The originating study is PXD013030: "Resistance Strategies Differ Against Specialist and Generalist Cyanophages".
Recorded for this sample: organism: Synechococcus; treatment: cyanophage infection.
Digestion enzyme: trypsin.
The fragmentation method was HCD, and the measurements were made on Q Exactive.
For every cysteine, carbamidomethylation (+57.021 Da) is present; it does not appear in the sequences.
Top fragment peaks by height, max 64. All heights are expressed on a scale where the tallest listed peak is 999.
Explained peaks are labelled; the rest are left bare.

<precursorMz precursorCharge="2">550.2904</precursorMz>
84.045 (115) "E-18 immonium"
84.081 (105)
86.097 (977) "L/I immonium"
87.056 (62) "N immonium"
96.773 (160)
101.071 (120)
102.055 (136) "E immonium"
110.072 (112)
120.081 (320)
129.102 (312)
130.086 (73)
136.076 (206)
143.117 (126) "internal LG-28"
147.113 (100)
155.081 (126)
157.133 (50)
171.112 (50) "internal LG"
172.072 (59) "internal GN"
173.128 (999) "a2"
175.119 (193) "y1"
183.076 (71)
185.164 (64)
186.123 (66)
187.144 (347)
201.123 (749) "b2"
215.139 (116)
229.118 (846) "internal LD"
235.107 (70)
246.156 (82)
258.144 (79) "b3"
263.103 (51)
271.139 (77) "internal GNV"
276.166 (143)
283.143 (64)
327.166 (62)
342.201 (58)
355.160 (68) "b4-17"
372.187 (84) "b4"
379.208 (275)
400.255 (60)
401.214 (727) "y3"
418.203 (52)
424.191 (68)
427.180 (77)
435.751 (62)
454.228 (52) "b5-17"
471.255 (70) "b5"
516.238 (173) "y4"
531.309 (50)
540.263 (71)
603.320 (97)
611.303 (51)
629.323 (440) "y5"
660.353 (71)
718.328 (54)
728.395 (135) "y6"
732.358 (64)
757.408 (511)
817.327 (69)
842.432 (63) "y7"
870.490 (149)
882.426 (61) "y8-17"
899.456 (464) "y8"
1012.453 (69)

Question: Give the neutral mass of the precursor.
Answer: A neutral mass of 1098.566 Da follows from (m/z − 1.00728) × 2.

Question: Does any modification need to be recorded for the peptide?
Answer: No, none to report.

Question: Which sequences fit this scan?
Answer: SLGNVLDPER (prob. 99%)

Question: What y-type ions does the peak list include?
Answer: y1, y3, y4, y5, y6, y7 and y8.